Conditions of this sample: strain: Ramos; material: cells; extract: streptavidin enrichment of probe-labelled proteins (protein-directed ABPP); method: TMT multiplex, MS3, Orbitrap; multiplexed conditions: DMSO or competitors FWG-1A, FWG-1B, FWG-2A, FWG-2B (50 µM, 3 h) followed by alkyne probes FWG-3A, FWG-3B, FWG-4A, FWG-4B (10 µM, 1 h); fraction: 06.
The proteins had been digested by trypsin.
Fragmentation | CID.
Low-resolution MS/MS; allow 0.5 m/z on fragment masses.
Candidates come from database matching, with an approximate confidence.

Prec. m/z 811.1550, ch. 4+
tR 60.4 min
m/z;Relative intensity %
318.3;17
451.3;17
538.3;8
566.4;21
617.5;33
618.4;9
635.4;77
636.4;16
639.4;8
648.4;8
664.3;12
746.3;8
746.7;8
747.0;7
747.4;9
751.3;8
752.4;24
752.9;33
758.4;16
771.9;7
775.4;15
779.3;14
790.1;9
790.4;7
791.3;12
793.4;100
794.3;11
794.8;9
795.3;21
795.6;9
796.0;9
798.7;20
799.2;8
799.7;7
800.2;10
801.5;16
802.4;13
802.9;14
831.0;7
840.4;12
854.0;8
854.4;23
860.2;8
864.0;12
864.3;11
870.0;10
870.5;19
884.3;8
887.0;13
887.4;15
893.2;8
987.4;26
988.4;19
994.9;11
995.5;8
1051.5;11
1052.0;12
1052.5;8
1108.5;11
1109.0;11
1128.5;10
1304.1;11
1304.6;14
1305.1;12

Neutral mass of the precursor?
The value is 3240.591 Da, the product of (m/z − 1.00728) and 4.

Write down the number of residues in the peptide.
Peptide length = 19 residues.

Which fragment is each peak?
  451.3 y1
  538.3 y2
  635.4 y3
  318.3 y3(2+)
  1128.5 y14(2+)
  752.9 y14(3+)
  801.5 y15(3+)
  840.4 b4
  987.4 b5
  994.9 b11(2+)
  1052.0 b12(2+)
  1108.5 b13(2+)
  1304.6 b16(2+)
  617.5 y3-H2O
  747.4 y4-NH3
  618.4 y3-H2O isotope
  636.4 y3 isotope
  988.4 b5 isotope

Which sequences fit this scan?
[+304.2071]-C[+57.0215]VFEM[+15.9949]PNENDK[+304.2071]LNDM[+15.9949]EPSK[+304.2071], secure, 99%

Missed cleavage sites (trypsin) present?
The count is 1, after K11.

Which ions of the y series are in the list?
y1, y2, y3, y14 and y15.

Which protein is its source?
Vesicle-associated membrane protein-associated protein A (VAPA, Q9P0L0), residues 128 to 146.